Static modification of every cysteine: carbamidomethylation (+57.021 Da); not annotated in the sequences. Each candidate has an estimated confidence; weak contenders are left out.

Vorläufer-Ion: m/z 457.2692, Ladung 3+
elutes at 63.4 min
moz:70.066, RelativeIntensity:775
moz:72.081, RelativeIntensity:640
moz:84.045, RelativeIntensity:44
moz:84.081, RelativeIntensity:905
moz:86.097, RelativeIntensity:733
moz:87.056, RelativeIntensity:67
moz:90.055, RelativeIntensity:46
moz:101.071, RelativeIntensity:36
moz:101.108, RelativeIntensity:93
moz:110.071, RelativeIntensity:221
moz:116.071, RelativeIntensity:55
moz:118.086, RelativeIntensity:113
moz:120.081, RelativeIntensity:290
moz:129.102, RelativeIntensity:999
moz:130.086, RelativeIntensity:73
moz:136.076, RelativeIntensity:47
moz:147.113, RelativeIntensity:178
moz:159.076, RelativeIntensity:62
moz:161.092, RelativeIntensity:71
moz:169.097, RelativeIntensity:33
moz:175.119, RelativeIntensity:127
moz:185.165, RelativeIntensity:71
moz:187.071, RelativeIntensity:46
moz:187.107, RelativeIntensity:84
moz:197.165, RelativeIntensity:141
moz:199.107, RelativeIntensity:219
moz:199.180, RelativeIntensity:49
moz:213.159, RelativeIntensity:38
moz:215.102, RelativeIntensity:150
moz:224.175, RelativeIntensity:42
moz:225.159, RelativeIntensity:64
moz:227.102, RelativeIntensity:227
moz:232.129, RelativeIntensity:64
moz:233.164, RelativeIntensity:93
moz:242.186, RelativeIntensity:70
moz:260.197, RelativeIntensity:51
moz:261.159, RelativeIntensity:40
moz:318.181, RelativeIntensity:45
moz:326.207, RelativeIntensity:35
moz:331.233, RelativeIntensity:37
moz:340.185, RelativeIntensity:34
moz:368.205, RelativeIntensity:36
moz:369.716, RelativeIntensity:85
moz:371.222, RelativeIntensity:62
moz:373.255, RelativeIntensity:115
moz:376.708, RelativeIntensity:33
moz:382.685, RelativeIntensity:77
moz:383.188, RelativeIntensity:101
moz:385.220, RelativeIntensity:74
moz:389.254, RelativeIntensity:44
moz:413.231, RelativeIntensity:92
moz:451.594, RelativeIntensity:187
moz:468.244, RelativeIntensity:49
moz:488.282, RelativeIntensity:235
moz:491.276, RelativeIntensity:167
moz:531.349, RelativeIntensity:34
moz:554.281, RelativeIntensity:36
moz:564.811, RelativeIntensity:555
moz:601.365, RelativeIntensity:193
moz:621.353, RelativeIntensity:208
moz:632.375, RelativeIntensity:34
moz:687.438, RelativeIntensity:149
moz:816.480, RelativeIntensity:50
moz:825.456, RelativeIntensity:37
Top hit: KLFGVSHLDVVR (99%)
Modified residues: none
Elemental formula: C63H104N18O16
Monoisotopic mass: 1368.7878 Da
Precursor error: -1.5 ppm
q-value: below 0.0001
Species: Cryptococcus neoformans
Neutral mass: 1368.786 Da
Stretches of unproven order: G4-V5
Labelled peaks:
175.119  y1
373.255  y3
488.282  y4
601.365  y5
369.716  y6(2+)
825.456  y7
413.231  y7(2+)
491.276  y9(2+)
564.811  y10(2+)
621.353  y11(2+)
242.186  b2
389.254  b3
632.375  b6
385.220  b7(2+)
224.175  b2-H2O
225.159  b2-NH3
376.708  b7-NH3(2+)
101.108  a1
451.594  p-NH3(3+)
169.097  VS-H2O internal
187.107  VS internal
215.102  DV internal
233.164  LF-CO internal
261.159  LF internal
318.181  LFG internal
72.081  immonium V
84.081  immonium K-NH3
86.097  immonium L/I
110.071  immonium H
120.081  immonium F

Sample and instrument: Biological source: Cryptococcus neoformans VNI. Experimental condition: strain: clinical isolate 2807 (VNI); material: cytoplasmic protein extract of yeast cells; medium: minimal medium. The proteins were cleaved with trypsin. These spectra were measured on Q Exactive HF.